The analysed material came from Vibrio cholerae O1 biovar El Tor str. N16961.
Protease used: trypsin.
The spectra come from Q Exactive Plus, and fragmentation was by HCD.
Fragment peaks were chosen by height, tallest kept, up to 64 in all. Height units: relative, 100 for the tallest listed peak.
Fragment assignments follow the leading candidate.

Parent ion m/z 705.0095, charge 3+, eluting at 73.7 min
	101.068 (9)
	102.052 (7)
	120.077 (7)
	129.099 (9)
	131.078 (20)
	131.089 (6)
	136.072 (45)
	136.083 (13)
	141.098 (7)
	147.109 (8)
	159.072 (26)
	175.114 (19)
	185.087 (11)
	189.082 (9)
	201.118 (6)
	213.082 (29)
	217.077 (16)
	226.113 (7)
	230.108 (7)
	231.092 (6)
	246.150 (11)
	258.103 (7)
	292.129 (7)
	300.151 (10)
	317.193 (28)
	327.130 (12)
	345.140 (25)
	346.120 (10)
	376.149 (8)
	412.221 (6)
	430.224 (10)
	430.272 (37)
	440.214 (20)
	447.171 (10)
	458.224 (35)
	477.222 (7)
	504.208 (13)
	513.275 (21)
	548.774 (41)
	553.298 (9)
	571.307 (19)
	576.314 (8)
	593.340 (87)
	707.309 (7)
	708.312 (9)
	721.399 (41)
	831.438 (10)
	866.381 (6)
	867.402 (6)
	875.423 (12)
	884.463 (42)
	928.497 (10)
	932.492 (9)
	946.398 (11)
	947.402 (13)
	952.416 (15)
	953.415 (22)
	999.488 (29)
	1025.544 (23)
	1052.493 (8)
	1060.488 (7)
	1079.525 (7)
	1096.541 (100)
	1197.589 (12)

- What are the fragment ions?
  317.193 = y3 | 593.340 = y5 | 721.399 = y6 | 884.463 = y7 | 999.488 = y8 | 1096.541 = y9 | 548.774 = y9++ | 1197.589 = y10 | 345.140 = b4 | 458.224 = b5 | 571.307 = b6 | 576.314 = y5-NH3 | 1079.525 = y9-NH3 | 327.130 = b4-H2O | 440.214 = b5-H2O | 553.298 = b6-H2O | 292.129 = internal-YQ | 376.149 = internal-PDY | 447.171 = internal-SEET | 504.208 = internal-PDYQ

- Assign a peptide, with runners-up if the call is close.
  SAADLISEETPDYQYLAAR
Posterior probability: 0.99

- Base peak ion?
  m/z 1096.541, ion y9, the last 9 residues (PDYQYLAAR), charge 1+.

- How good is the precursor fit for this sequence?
  The theoretical value, m/z 705.0077, yields a relative error of +2.6 ppm.

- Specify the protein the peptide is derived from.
  Ribonucleoside-diphosphate reductase (VC_1256, Q9KSK0), residues 65 to 83.

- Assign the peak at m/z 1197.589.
  m/z 1197.589 corresponds to y10, i.e. the last 10 residues (TPDYQYLAAR), charge 1+.